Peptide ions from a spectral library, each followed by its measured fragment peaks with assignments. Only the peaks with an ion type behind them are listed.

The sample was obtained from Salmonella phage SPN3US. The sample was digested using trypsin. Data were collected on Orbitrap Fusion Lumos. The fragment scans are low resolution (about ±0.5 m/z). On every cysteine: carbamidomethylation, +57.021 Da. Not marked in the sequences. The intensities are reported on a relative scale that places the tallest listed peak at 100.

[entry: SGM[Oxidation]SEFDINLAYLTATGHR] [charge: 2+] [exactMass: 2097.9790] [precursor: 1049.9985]
| m/z | RelativeIntensity % | label |
| :--- | :--- | :--- |
| 110.11 | 55 | imm(H) |
| 120.19 | 28 | imm(F) |
| 136.06 | 24 | imm(Y) |
| 157.09 | 21 | y1-H2O+ |
| 175.19 | 68 | y1+ |
| 292.14 | 38 | b3+ |
| 312.18 | 17 | y2+ |
| 361.19 | 21 | b4-H2O+ |
| 369.22 | 50 | y3+ |
| 379.15 | 24 | b4+ |
| 470.28 | 42 | y4+ |
| 490.21 | 45 | b5-H2O+ |
| 508.16 | 43 | b5+ |
| 541.38 | 70 | y5+ |
| 642.35 | 69 | y6+ |
| 752.33 | 18 | b7-H2O+ |
| 755.43 | 63 | y7+ |
| 770.36 | 23 | b7+ |
| 918.46 | 73 | y8+ |
| 919.46 | 22 | y8+ isotope |
| 989.46 | 100 | y9+ |
| 990.42 | 21 | y9+ isotope |
| 1041.12 | 35 | p-H2O++ |
| 1102.59 | 50 | y10+ |
| 1216.54 | 80 | y11+ |
| 1217.54 | 19 | y11+ isotope |
| 1444.67 | 27 | y13+ |
Estimated confidence: high

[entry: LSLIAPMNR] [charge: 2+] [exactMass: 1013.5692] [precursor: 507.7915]
| m/z | RelativeIntensity % | label |
| :--- | :--- | :--- |
| 157.13 | 3 | y1-H2O+ |
| 173.22 | 18 | a2+ |
| 175.25 | 8 | y1+ |
| 183.18 | 7 | b2-H2O+ |
| 201.21 | 23 | b2+ |
| 259.21 | 9 | y4++ |
| 289.24 | 2 | y2+ |
| 296.29 | 48 | b3-H2O+ |
| 314.32 | 16 | b3+ |
| 420.25 | 2 | y3+ |
| 427.44 | 3 | b4+ |
| 500.27 | 11 | y4-NH3+ |
| 517.29 | 74 | y4+ |
| 518.29 | 3 | y4+ isotope |
| 571.28 | 5 | y5-NH3+ |
| 588.29 | 100 | y5+ |
| 589.31 | 6 | y5+ isotope |
| 701.41 | 60 | y6+ |
| 702.42 | 6 | y6+ isotope |
| 814.47 | 21 | y7+ |
| 815.50 | 2 | y7+ isotope |
| 901.53 | 19 | y8+ |
| 902.59 | 2 | y8+ isotope |
Estimated confidence: high

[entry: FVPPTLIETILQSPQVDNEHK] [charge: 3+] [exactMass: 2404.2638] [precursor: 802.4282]
| m/z | RelativeIntensity % | label |
| :--- | :--- | :--- |
| 110.11 | 11 | imm(H) |
| 120.05 | 84 | imm(F) |
| 147.19 | 14 | y1+ |
| 219.11 | 100 | a2+ |
| 247.20 | 45 | b2+ |
| 284.21 | 26 | y2+ |
| 483.76 | 69 | y8++ |
| 527.34 | 85 | y4+ |
| 528.32 | 17 | y4+ isotope |
| 591.52 | 8 | y10++ |
| 642.37 | 37 | y5+ |
| 720.64 | 30 | b13++ or y19+++ |
| 741.42 | 46 | y6+ |
| 742.33 | 17 | y6+ isotope |
| 852.44 | 20 | y7-NH3+ |
| 869.42 | 15 | y7+ |
| 870.57 | 8 | y7+ isotope |
| 966.39 | 95 | y8+ |
| 967.46 | 60 | y8+ isotope |
| 1053.41 | 47 | y9+ |
| 1054.57 | 31 | y9+ isotope |
| 1080.26 | 89 | y19++ |
| 1164.62 | 15 | y10-NH3+ |
| 1165.54 | 9 | y10-NH3+ isotope |
| 1181.53 | 13 | y10+ |
| 1182.59 | 9 | y10+ isotope |
Estimated confidence: high

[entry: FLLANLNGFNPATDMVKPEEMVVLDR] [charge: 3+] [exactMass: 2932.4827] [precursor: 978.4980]
| m/z | RelativeIntensity % | label |
| :--- | :--- | :--- |
| 120.14 | 40 | imm(F) |
| 157.11 | 6 | y1-H2O+ |
| 175.18 | 28 | y1+ |
| 233.21 | 78 | a2+ |
| 261.21 | 100 | b2+ |
| 290.21 | 5 | y2+ |
| 356.23 | 4 | b3-H2O+ |
| 374.30 | 38 | b3+ |
| 375.27 | 11 | b3+ isotope |
| 385.20 | 18 | y3-H2O+ |
| 403.24 | 9 | y3+ |
| 445.27 | 10 | b4+ |
| 502.38 | 13 | y4+ |
| 542.30 | 19 | b5-NH3+ |
| 543.40 | 8 | b5-NH3+ isotope |
| 544.36 | 8 | y9++ |
| 559.30 | 8 | b5+ |
| 601.41 | 8 | y5+ |
| 608.58 | 9 | y10++ |
| 672.45 | 7 | b6+ |
| 732.42 | 7 | y6+ |
| 781.13 | 5 | y13++ |
| 831.58 | 7 | y14++ |
| 861.49 | 8 | y7+ |
| 1074.79 | 30 | y19++ |
| 1087.54 | 81 | y9+ |
| 1088.55 | 47 | y9+ isotope |
| 1215.60 | 22 | y10+ |
Estimated confidence: high

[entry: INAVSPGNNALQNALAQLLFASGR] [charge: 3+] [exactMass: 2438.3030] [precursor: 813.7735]
| m/z | RelativeIntensity % | label |
| :--- | :--- | :--- |
| 120.12 | 43 | imm(F) |
| 175.17 | 28 | y1+ |
| 200.08 | 24 | a2+ |
| 228.18 | 63 | b2+ |
| 232.19 | 26 | y2+ |
| 299.15 | 100 | b3+ |
| 319.26 | 36 | y3+ |
| 372.22 | 21 | y4-H2O+ |
| 390.16 | 47 | y4+ |
| 398.27 | 42 | b4+ |
| 485.18 | 40 | b5+ |
| 537.25 | 95 | y5+ |
| 538.27 | 39 | y5+ isotope |
| 650.34 | 91 | y6+ |
| 651.36 | 32 | y6+ isotope |
| 683.02 | 33 | b14++ |
| 730.35 | 53 | b15-H2O++ |
| 763.36 | 49 | y7+ |
| 891.45 | 60 | y8+ |
| 892.47 | 33 | y8+ isotope |
| 962.51 | 86 | y9+ |
| 963.46 | 43 | y9+ isotope |
| 1075.55 | 42 | y10+ |
| 1076.49 | 27 | y10+ isotope |
Estimated confidence: high